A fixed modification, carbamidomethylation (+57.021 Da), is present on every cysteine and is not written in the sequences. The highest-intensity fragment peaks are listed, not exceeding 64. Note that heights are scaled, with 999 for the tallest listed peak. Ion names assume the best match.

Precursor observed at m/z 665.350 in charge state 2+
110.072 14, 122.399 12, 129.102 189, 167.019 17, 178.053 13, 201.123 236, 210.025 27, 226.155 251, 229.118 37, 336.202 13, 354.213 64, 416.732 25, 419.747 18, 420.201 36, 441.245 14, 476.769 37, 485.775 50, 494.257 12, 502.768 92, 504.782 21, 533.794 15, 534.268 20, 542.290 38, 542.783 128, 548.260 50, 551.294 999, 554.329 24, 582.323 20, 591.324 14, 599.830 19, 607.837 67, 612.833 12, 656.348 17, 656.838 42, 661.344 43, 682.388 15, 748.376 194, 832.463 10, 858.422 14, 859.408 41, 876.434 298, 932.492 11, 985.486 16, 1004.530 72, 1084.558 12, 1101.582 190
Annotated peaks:
y3 +RNM 420.201
y4 +Q 548.260
y5 +I 661.344
y6 +S 748.376
y7 +Q 876.434
y8 +K 1004.530
y8^2 502.768
y9 +P 1101.582
y9^2 551.294
y10^2 +I 607.837
b2 +DI 229.118
b5 +PKQ 582.323
y7-H2O 858.422
y7-NH3 859.408
y8-NH3^2 494.257
y9-NH3 1084.558
y9-H2O^2 542.290
y9-NH3^2 542.783
a2 201.123
a5 554.329
precursor-H2O^2 656.348
precursor-NH3^2 656.838
internal PK 226.155
internal PKQ 354.213
internal PKQS 441.245
internal PKQSIQ 682.388
Putative peptide: DIPKQSIQRNM
Chance of being right: 99%
Alternative assignments: none in contention
Modified residues: none
Explained intensity: 84%
Backbone bonds with an ion: 8 of 10
Species: Homo sapiens
Observed mass: 1328.685 Da
Specificity: one end was not made by the enzyme
Residues the ladder does not order: R9-M11

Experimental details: The sample originates from Homo sapiens. Sample conditions: material: prefrontal cortex, sarkosyl-insoluble filament extract; clinical group: FTLD-TDP type C; extract: sarkosyl-insoluble, chymotrypsin digest; fraction: 2. Proteins were proteolysed with chymotrypsin. Spectra from Q Exactive Plus, fragmentation method HCD.